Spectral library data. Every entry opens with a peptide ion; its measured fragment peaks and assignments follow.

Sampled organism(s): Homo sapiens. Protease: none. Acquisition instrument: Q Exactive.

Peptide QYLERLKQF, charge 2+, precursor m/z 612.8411
[86.097, 0.743] "imm(L/I)"
[101.071, 0.267] "a1+"
[110.071, 0.386]
[115.087, 0.099]
[116.070, 0.188]
[120.080, 0.599] "imm(F)"
[129.102, 1.000]
[136.062, 0.060]
[136.075, 0.417] "imm(Y)"
[166.086, 0.152] "y1+"
[173.103, 0.059]
[187.107, 0.069]
[203.102, 0.080]
[207.098, 0.059]
[223.106, 0.056]
[223.155, 0.103]
[231.111, 0.062]
[240.133, 0.086]
[246.122, 0.189]
[247.106, 0.238]
[264.134, 0.143] "a2+"
[274.117, 0.105] "b2-H2O+"
[276.133, 0.156] "y2-H2O+"
[277.115, 0.152] "y2-NH3+"
[283.142, 0.075]
[557.286, 0.270]
[673.323, 0.074] "b5-NH3+"
[786.406, 0.062] "b6-NH3+"
[803.444, 0.062] "b6+"
[820.461, 0.101] "y6+"
[913.516, 0.110] "b7-H2O+"
[914.512, 0.205] "b7-NH3+"
[931.533, 0.142] "b7+"
[933.546, 0.250] "y7+"
[1024.559, 0.121]
[1042.570, 0.161] "b8-NH3+"
[1059.592, 0.109] "b8+"
[1189.621, 0.068]
[1206.661, 0.257]
[1226.648, 0.398]
Estimated confidence: confident, 99%

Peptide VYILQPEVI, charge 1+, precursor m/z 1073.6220
[84.042, 0.116]
[84.081, 0.443]
[86.097, 0.783] "imm(L/I)"
[101.071, 0.155] "imm(Q)"
[102.055, 0.075] "imm(E)"
[110.071, 0.142]
[115.087, 0.069]
[120.081, 0.188]
[129.102, 0.473]
[136.075, 0.267] "imm(Y)"
[159.091, 0.083]
[199.106, 0.117]
[199.180, 0.100]
[201.123, 0.067]
[226.118, 0.358]
[227.102, 0.494]
[227.175, 0.177]
[228.133, 0.067]
[229.118, 0.076]
[231.169, 0.101] "y2+"
[235.143, 0.233] "a2+"
[242.149, 0.194]
[249.159, 0.087]
[251.120, 0.076]
[263.138, 1.000] "b2+"
[277.154, 0.150]
[279.115, 0.114]
[326.170, 0.375] "internal PEV"
[338.133, 0.072]
[340.159, 0.094]
[341.144, 0.075]
[341.217, 0.093]
[355.232, 0.151] "internal ILQ"
[376.222, 0.574] "b3+"
[391.197, 0.079]
[454.228, 0.083] "internal QPEV"
[457.263, 0.250] "y4+"
[471.254, 0.272]
[489.307, 0.091] "b4+"
[567.313, 0.078] "y5-H2O+"
Estimated confidence: confident, 98%

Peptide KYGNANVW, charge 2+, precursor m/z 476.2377
[68.211, 0.087]
[70.029, 0.026]
[70.065, 0.251]
[72.081, 0.694] "imm(V)"
[74.061, 0.110]
[84.044, 0.042]
[84.081, 0.537] "imm(K-NH3)"
[86.097, 0.125]
[87.055, 0.085] "imm(N)"
[101.071, 0.081]
[110.071, 0.085]
[118.086, 0.115]
[120.080, 0.074]
[128.107, 0.039]
[129.102, 0.465]
[130.065, 0.027]
[136.075, 0.065] "imm(Y)"
[146.059, 0.040]
[155.117, 0.030]
[159.091, 0.135] "imm(W)"
[171.113, 0.026]
[173.128, 1.000]
[188.070, 0.729]
[201.123, 0.155]
[205.097, 0.203] "y1+"
[219.134, 0.022]
[240.133, 0.047]
[304.165, 0.029] "y2+"
[371.165, 0.026]
[416.217, 0.029]
[463.231, 0.022] "b4+"
[534.268, 0.031] "b5+"
[545.271, 0.025]
[551.317, 0.026]
[563.281, 0.023]
[631.281, 0.057] "b6-NH3+"
[634.312, 0.030]
[648.306, 0.028] "b6+"
[719.385, 0.029]
[751.395, 0.056]
Estimated confidence: confident, 99%